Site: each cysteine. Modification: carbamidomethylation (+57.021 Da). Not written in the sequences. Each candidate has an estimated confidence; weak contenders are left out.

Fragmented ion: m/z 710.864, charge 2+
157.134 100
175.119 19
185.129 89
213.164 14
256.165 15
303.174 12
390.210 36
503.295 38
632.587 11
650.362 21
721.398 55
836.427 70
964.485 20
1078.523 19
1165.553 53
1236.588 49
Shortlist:
  AIASNQDAFLSQR 0.99
Molecular formula: C60H97N19O21 | Backbone bonds with an ion: 11 of 12 | Observed mass: 1419.713 Da | Order not fixed by the main ion series: A1-I2
Ion assignments: 157.134 = a2, 185.129 = b2, 836.427 = y7, 721.398 = y6, 1165.553 = y10, 1236.588 = y11, 503.295 = y4, 390.210 = y3, 650.362 = y5, 964.485 = y8, 1078.523 = y9, 175.119 = y1, 256.165 = b3, 303.174 = y2

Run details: Taxon: Microbacterium sp. Sample details: strain: Viu2A. The protein sample was treated with trypsin for digestion. Instrument of acquisition: Q Exactive HF.